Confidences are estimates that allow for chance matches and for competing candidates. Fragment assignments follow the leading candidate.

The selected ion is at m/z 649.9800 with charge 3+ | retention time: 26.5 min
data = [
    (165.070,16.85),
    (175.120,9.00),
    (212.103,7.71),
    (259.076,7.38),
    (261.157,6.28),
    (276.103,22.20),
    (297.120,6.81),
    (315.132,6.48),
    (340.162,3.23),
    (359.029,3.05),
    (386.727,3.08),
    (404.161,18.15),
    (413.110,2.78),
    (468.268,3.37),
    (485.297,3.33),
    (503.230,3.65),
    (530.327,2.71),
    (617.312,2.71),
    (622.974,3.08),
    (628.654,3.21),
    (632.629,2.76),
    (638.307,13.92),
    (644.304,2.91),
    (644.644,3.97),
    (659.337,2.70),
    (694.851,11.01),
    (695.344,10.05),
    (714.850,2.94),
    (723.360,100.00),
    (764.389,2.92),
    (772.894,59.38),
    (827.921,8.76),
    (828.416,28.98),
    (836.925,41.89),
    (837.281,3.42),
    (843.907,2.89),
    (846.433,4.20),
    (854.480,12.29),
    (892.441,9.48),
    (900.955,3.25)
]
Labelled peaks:
  723.36 y14++
  772.89 y15++
  836.93 y16++
  828.42 y16-NH3++
  276.10 b2
  404.16 b3
  694.85 y13++
  892.44 y17-NH3++
  175.12 y1
  827.92 y16-H2O++
  212.10 b2-CH4SO
  259.08 b2-NH3
  644.64 precursor-NH3+++ M+1
  503.23 b4
  468.27 y4-NH3
  485.30 y4
  900.96 y17++
  340.16 b3-CH4SO
  628.65 precursor-CH4SO+++
  386.73 y7++
  714.85 y14-NH3++
  764.39 y15-NH3++
  644.30 precursor-NH3+++
Suggested sequence: M[Oxidation]QQVGGNSQTESSLPGRR (good, 90%)
PTMs: oxidation on M1
Monoisotopic mass: 1946.9228 Da
Mass error: -2.4 ppm
Explained intensity: 78%
From protein: C-Jun-amino-terminal kinase-interacting protein 3 (MAPK8IP3, Q9UPT6)
Residues: 184-201
Taxon: Homo sapiens
Measured neutral mass: 1946.918 Da

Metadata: The specimen is from Homo sapiens. Protease: trypsin. How were the ions fragmented? By HCD.